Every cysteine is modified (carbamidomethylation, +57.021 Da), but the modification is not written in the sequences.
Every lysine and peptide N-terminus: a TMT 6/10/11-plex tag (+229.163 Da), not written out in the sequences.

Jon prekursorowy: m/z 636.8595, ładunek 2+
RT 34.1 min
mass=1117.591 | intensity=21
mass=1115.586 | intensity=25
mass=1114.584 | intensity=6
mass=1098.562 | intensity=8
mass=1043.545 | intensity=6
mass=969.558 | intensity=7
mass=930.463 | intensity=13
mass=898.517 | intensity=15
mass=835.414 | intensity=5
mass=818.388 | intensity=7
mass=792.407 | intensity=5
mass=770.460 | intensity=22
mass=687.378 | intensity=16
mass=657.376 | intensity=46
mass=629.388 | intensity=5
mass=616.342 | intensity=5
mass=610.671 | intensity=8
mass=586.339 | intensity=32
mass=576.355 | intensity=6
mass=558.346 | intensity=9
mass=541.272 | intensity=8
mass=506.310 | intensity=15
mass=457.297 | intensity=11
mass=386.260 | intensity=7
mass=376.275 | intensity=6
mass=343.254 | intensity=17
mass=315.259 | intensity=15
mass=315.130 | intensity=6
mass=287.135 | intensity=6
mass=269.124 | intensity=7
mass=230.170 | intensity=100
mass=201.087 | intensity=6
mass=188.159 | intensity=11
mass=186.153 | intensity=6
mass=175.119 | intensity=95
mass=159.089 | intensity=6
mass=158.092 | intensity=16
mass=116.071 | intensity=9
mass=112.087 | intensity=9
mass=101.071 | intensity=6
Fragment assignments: 230.17 (cleaved tag), 175.12 (y(1)), 657.38 (b(4)), 586.34 (b(3)), 770.46 (b(5)), 343.25 (b(1)), 687.38 (y(6)), 158.09 (y(1)-NH3), 315.26 (a(1)), 898.52 (b(6)), 930.46 (y(8)), 457.30 (b(2)), 112.09 (imm. R-NH3), 558.35 (a(3)), 969.56 (b(7)), 315.13 (internal NEA), 201.09 (internal EA), 101.07 (imm. Q), 287.14 (y(2)-NH3), 616.34 (y(5))
Assignment: LNEALQAER, 99%
Formula: C51[13C]4H94N15[15N]O18 | Calculated mass: 1271.7037 Da | Precursor error: +0.6 ppm | Intensity explained: 72% | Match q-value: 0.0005 | From protein: Myomegalin (Pde4dip, Q80YT7) | Location: 875-883 | Organism: Mus musculus | Stretches of unproven order: none

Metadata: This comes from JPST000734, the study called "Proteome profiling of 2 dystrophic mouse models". The sample was sourced from Mus musculus. Sample conditions: strain: C57BL/6 background; material: tibialis anterior muscle; health: mixed: healthy and Duchenne muscular dystrophy models; multiplexed genotypes: wild type, mdx, mdx52 (3 mice each); fraction: IEF fraction 52. Protease for the digest: trypsin. Fragmentation: HCD; instrument: Q Exactive.